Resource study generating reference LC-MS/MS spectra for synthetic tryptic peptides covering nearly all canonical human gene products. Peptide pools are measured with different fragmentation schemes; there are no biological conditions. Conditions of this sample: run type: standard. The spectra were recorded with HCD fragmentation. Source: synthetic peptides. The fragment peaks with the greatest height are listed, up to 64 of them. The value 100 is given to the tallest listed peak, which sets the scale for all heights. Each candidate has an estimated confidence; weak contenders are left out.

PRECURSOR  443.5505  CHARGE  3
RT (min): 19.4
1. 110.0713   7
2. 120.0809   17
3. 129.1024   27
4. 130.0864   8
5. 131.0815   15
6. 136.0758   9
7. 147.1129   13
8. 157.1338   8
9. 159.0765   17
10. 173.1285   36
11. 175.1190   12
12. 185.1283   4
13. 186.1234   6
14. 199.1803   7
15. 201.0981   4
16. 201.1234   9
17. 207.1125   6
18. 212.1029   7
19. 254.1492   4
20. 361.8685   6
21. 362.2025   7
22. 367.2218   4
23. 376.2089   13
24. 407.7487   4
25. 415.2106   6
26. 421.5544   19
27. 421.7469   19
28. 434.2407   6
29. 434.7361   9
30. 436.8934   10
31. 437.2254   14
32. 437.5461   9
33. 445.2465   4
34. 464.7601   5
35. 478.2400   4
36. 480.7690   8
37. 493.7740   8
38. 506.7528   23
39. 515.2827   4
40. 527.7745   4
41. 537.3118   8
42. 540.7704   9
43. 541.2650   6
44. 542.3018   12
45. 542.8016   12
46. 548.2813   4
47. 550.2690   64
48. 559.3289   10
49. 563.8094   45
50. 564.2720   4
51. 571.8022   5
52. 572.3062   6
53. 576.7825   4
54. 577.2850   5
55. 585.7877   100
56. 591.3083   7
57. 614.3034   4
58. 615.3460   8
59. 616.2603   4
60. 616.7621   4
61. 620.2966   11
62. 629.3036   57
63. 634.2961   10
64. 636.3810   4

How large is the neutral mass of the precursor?
Subtract 1.00728 from the m/z and multiply the result by 3: 1327.630 Da.

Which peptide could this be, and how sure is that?
#1 ASASGARSTSFMR, probability 99%

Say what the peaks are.
imm. F	120.0809
a2	131.0815
b2	159.0765
y1	175.1190
b3-H2O	212.1029
precursor-H2O^3+	437.5461
y8^2+	478.2400
y9^2+	506.7528
y10-H2O^2+	541.2650
y10^2+	550.2690
y11-H2O^2+	576.7825
y11-H2O^2+ isotope	577.2850
y11^2+	585.7877
y12-H2O^2+	620.2966
y12^2+	629.3036

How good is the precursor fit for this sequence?
The theoretical m/z is 443.5507, which gives an error of -0.5 ppm.

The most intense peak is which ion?
The peak at m/z 585.7877 is assigned to y11^2+, which represents the last 11 residues (ASGARSTSFMR), charge 2+.